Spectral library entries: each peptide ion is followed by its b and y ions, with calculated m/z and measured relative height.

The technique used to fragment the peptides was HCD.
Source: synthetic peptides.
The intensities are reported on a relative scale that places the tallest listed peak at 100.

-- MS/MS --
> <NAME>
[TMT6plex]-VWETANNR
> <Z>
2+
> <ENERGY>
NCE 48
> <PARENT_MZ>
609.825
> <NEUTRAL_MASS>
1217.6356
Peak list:
175.119; 69 <y1>,
289.162; 16 <y2>,
329.239; 100 <b1>,
403.205; 9 <y3>,
474.242; 16 <y4>,
515.318; 40 <b2>,
575.290; 35 <y5>,
644.361; 57 <b3>,
704.332; 9 <y6>,
745.408; 26 <b4>,
816.445; 8 <b5>,
890.411; 16 <y7>

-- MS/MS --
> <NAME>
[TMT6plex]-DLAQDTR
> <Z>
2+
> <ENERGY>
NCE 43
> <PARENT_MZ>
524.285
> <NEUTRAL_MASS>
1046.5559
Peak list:
175.119; 25 <y1>,
276.167; 100 <y2>,
345.197; 27 <b1>,
391.194; 1 <y3>,
458.281; 18 <b2>,
529.318; 17 <b3>,
590.289; 2 <y5>,
657.377; 7 <b4>,
703.373; 10 <y6>,
772.404; 20 <b5>

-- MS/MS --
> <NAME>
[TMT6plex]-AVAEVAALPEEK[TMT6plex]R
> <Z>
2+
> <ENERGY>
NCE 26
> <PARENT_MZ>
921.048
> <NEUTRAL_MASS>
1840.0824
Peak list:
175.119; 29 <y1>,
301.207; 36 <b1>,
400.276; 42 <b2>,
471.313; 31 <b3>,
532.377; 53 <y2>,
600.355; 49 <b4>,
621.374; 10 <y9^2+>,
661.419; 19 <y3>,
699.424; 45 <b5>,
770.461; 35 <b6>,
833.993; 9 <b12^2+>,
841.498; 58 <b7>,
887.515; 100 <y5>,
954.582; 93 <b8>,
1000.599; 25 <y6>,
1071.636; 25 <y7>,
1142.673; 35 <y8>,
1180.677; 16 <b10>,
1241.741; 17 <y9>,
1309.720; 14 <b11>,
1441.821; 12 <y11>

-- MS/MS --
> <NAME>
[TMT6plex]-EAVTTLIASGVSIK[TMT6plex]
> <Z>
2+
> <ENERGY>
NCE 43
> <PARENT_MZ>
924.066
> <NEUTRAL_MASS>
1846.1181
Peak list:
359.213; 82 <b1>,
376.276; 66 <y1>,
430.250; 100 <b2>,
489.360; 20 <y2>,
502.321; 2 <y8^2+>,
529.318; 58 <b3>,
576.392; 37 <y3>,
630.366; 36 <b4>,
675.460; 7 <y4>,
731.414; 46 <b5>,
732.482; 10 <y5>,
819.514; 15 <y6>,
844.498; 33 <b6>,
890.551; 18 <y7>,
957.582; 15 <b7>,
1003.635; 8 <y8>,
1028.619; 7 <b8>,
1115.651; 2 <b9>,
1116.719; 3 <y9>,
1172.672; 1 <b10>,
1217.767; 2 <y10>,
1271.741; 1 <b11>,
1318.814; 3 <y11>,
1358.773; 1 <b12>

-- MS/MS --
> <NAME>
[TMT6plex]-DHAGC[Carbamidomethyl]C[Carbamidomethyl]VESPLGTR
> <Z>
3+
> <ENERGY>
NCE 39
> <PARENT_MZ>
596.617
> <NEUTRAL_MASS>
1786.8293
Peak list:
175.119; 34 <y1>,
241.632; 69 <b2^2+>,
272.166; 23 <y5^2+>,
276.167; 5 <y2>,
277.150; 42 <b3^2+>,
305.661; 97 <b4^2+>,
315.682; 2 <y6^2+>,
333.188; 32 <y3>,
345.197; 40 <b1>,
385.676; 80 <b5^2+>,
446.272; 24 <y4>,
465.692; 57 <b6^2+>,
482.256; 100 <b2>,
515.226; 8 <b7^2+>,
543.325; 83 <y5>,
553.293; 38 <b3>,
579.747; 7 <b8^2+>,
610.315; 48 <b4>,
623.263; 2 <b9^2+>,
630.357; 94 <y6>,
759.400; 95 <y7>,
770.345; 23 <b5>,
858.468; 29 <y8>,
930.376; 5 <b6>,
1018.499; 16 <y9>,
1029.444; 1 <b7>,
1158.487; 1 <b8>,
1178.529; 2 <y10>,
1235.551; 4 <y11>

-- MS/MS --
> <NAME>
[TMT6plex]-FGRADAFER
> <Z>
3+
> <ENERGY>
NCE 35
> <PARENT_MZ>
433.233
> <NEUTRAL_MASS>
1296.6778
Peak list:
175.119; 63 <y1>,
226.119; 3 <y3^2+>,
295.684; 22 <b3^2+>,
304.162; 22 <y2>,
331.203; 4 <b4^2+>,
377.239; 10 <b1>,
388.716; 100 <b5^2+>,
424.235; 23 <b6^2+>,
434.260; 10 <b2>,
451.230; 23 <y3>,
461.230; 15 <y8^2+>,
497.769; 25 <b7^2+>,
522.267; 61 <y4>,
562.290; 27 <b8^2+>,
637.294; 19 <y5>,
708.331; 16 <y6>

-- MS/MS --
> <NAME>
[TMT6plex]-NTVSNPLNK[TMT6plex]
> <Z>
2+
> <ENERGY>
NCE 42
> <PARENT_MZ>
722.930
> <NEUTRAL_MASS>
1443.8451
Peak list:
344.213; 74 <b1>,
376.276; 74 <y1>,
445.261; 91 <b2>,
490.319; 61 <y2>,
544.329; 59 <b3>,
603.403; 13 <y3>,
631.361; 45 <b4>,
700.456; 100 <y4>,
745.404; 79 <b5>,
814.498; 15 <y5>,
842.457; 8 <b6>,
901.530; 18 <y6>,
955.541; 9 <b7>,
1000.599; 7 <y7>,
1101.646; 4 <y8>